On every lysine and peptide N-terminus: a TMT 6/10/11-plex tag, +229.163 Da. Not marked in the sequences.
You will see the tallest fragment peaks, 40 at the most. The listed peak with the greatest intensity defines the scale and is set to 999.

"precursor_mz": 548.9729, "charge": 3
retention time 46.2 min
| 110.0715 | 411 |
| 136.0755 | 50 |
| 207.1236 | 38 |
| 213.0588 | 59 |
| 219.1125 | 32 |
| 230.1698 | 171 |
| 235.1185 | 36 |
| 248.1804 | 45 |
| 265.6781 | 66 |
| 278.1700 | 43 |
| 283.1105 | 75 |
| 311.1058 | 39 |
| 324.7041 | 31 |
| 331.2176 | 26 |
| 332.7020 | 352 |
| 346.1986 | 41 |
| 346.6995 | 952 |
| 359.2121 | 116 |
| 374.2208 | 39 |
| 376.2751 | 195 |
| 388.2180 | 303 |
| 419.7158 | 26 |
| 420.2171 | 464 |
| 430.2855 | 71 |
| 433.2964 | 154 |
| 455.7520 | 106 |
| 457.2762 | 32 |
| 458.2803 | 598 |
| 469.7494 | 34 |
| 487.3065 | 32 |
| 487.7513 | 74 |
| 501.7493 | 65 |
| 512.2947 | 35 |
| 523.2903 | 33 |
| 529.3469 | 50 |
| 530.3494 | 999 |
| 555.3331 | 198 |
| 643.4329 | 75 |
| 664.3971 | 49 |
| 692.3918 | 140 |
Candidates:
* EVPHM[Oxidation]YIPGK	0.99
Modified residues: oxidation on M5 | Calculated mass: 1643.9111 Da | Mass error: -8.6 ppm | Share of listed intensity explained: 78% | Species: Equus caballus | Precursor neutral mass: 1643.897 Da | Stretches of unproven order: none
Identified fragments:
| 110.0715 | 411 | (imm H)
| 136.0755 | 50 | (imm Y)
| 207.1236 | 38 | (internal PH-CO)
| 213.0588 | 59 | (unknown)
| 219.1125 | 32 | (unknown)
| 230.1698 | 171 | (cleaved tag)
| 235.1185 | 36 | (internal PH)
| 248.1804 | 45 | (unknown)
| 265.6781 | 66 | (y3++)
| 278.1700 | 43 | (unknown)
| 283.1105 | 75 | (internal M[Oxidation]Y-CO)
| 311.1058 | 39 | (internal M[Oxidation]Y)
| 324.7041 | 31 | (unknown)
| 331.2176 | 26 | (a1)
| 332.7020 | 352 | (unknown)
| 346.1986 | 41 | (unknown)
| 346.6995 | 952 | (b4++)
| 359.2121 | 116 | (b1)
| 374.2208 | 39 | (unknown)
| 376.2751 | 195 | (y1)
| 388.2180 | 303 | (unknown)
| 419.7158 | 26 | (unknown)
| 420.2171 | 464 | (b5++)
| 430.2855 | 71 | (a2)
| 433.2964 | 154 | (y2)
| 455.7520 | 106 | (unknown)
| 457.2762 | 32 | (unknown)
| 458.2803 | 598 | (b2)
| 469.7494 | 34 | (unknown)
| 487.3065 | 32 | (unknown)
| 487.7513 | 74 | (unknown)
| 501.7493 | 65 | (b6++)
| 512.2947 | 35 | (unknown)
| 523.2903 | 33 | (unknown)
| 529.3469 | 50 | (unknown)
| 530.3494 | 999 | (y3)
| 555.3331 | 198 | (b3)
| 643.4329 | 75 | (y4)
| 664.3971 | 49 | (a4)
| 692.3918 | 140 | (b4)

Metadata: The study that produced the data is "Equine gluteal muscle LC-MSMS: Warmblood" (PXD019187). Organism of origin: Equus caballus. Recorded for this sample: strain: Warmblood; material: gluteus medius muscle; mixed groups: myofibrillar myopathy and control horses in one TMT10 set; extract: RIPA buffer protein extract, tryptic peptides. Proteins were subjected to digestion with trypsin. MS used: Q Exactive HF.